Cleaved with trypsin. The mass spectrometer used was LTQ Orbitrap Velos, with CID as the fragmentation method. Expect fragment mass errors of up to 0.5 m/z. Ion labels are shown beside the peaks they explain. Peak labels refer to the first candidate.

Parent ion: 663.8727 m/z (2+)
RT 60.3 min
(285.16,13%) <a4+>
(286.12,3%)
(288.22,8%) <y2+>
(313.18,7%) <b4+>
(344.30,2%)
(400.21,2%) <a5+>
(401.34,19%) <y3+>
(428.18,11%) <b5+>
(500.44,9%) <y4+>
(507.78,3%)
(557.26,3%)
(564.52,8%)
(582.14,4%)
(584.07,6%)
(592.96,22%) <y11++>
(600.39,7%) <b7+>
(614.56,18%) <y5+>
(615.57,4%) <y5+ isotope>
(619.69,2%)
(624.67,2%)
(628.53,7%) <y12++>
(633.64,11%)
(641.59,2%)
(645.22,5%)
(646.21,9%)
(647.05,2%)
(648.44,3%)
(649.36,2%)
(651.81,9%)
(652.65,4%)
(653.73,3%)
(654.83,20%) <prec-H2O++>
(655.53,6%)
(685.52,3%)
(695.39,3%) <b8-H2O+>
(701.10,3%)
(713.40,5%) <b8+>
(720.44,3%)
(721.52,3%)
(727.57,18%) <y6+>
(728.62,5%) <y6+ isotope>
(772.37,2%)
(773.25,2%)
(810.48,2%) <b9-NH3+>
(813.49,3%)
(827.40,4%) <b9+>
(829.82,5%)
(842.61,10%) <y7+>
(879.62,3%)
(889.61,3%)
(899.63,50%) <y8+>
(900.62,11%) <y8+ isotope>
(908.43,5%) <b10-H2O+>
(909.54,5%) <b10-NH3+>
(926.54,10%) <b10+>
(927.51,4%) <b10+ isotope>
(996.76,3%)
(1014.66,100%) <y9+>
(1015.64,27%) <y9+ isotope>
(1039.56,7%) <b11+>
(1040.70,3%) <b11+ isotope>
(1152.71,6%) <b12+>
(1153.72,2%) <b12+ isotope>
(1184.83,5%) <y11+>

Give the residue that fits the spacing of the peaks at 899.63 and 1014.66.
They sit 115.03 apart, and that matches aspartate (D) (residue mass 115.03).

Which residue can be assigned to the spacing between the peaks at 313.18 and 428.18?
Observed 115.00, residue mass 115.03, matched to aspartate (D).

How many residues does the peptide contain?
A total of 13 residues.

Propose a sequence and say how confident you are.
  AAGIDGDLNVLLR [firm, 99%]

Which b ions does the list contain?
b4, b5, b7, b8, b9, b10, b11 and b12.

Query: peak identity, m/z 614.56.
The ion y5+ gives the peak at m/z 614.56; it corresponds to the last 5 residues (NVLLR), charge 1+.